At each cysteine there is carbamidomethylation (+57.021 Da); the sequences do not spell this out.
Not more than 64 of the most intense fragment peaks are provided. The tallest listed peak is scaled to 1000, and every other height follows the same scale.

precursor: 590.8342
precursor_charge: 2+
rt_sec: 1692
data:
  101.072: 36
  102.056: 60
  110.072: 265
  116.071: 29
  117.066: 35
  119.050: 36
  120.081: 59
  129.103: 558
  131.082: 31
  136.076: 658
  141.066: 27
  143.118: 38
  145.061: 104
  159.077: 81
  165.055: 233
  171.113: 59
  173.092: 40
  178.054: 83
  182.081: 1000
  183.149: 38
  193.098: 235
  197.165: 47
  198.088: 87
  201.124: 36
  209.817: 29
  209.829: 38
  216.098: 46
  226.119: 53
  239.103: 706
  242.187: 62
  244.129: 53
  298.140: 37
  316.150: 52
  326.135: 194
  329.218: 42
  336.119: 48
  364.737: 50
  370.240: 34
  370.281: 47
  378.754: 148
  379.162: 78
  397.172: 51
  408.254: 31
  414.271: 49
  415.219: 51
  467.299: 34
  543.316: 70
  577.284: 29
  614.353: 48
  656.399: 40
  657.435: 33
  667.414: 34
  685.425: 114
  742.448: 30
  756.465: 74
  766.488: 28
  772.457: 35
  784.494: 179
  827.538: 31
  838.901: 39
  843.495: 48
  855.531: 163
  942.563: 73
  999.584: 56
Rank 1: KLKDSLVASGY
Confidence in the match: 0.99
Modified residues: none | Elemental formula: C53H89N13O17 | Monoisotopic mass: 1179.6499 Da | Bonds covered: 7 of 10 | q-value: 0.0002 | Order not fixed by the main ion series: K1-L2, D4-L6
Annotated peaks:
internal SG-CO: 117.066
internal AS-CO: 131.082
immonium Y: 136.076
internal AS-H2O: 141.066
internal VA-CO: 143.118
internal SG: 145.061
internal AS: 159.077
internal VA: 171.113
y1: 182.081
internal ASG-H2O: 198.088
internal SL: 201.124
internal ASG: 216.098
y2: 239.103
b2: 242.187
internal KD: 244.129
internal DSL-H2O: 298.140
internal DSL: 316.150
y3: 326.135
b3: 370.281
y4-H2O: 379.162
y4: 397.172
internal DSLV: 415.219
b4-H2O: 467.299
a6: 657.435
b6-H2O: 667.414
b6: 685.425
b7-H2O: 766.488
b7: 784.494
a8: 827.538
b8: 855.531
b9: 942.563
b10: 999.584

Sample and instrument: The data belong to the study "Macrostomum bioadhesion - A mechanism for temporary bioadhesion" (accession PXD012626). The material is from Macrostomum lignano. Protease for the digest: Lys-N. Note that the data were acquired on Q Exactive with HCD fragmentation.